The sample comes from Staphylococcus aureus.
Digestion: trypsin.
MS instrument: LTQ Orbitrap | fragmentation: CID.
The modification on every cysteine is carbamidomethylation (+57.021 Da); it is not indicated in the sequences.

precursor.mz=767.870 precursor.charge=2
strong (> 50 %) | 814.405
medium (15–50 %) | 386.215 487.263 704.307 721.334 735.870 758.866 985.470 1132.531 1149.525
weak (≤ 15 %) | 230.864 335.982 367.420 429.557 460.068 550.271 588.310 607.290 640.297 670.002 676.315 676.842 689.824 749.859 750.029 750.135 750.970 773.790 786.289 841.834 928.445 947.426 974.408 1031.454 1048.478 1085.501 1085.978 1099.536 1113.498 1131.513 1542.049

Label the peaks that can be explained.
386.215 [y4], 487.263 [y5 +T], 588.310 [y6 +T], 814.405 [y8 +PE], 928.445 [y9 +N], 985.470 [y10 +G], 1132.531 [y11 +F], 640.297 [y12^2 +M[+15.9949]], 689.824 [y13^2 +V], 550.271 [b5], 607.290 [b6 +G], 721.334 [b7 +N], 947.426 [b9 +PE], 1048.478 [b10 +T], 1149.525 [b11 +T], 704.307 [b7-NH3], 1031.454 [b10-NH3], 1131.513 [b11-H2O], 735.870 [p-CH4SO^2], 758.866 [p-H2O^2]

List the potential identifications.
  VGVM[+15.9949]FGNPETTPGGR, probability 99%

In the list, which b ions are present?
b5, b6, b7, b9, b10 and b11.

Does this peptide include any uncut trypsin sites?
The peptide contains none.